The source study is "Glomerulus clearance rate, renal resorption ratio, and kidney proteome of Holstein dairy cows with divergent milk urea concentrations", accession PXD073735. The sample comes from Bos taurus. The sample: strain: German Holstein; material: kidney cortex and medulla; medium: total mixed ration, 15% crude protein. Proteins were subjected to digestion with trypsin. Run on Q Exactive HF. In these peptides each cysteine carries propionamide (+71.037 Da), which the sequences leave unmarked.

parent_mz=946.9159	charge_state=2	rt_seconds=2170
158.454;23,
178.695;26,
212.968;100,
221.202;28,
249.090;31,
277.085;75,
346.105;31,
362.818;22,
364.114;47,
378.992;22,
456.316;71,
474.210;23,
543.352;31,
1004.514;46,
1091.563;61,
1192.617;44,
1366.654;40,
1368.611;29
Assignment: M(+15.99)ESYCTSGSTDTSPVIK
Confidence in the match: 0.99
Modified residues: oxidation on M1 | Calculated mass: 1891.8179 Da | Bonds covered: 8 of 16 | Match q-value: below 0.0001 | From protein: D-beta-hydroxybutyrate dehydrogenase, mitochondrial (BDH1, Q02337) | Location: 285-301 | Measured neutral mass: 1891.817 Da | Order not shown by the fragments: M1-E2, G8-T12, P14-K17
Peak annotations: 456.316 -> y4 | 543.352 -> y5 | 1004.514 -> y10 | 1091.563 -> y11 | 1192.617 -> y12 | 1366.654 -> y13 | 277.085 -> b2 | 364.114 -> b3 | 346.105 -> b3-18 | 249.090 -> a2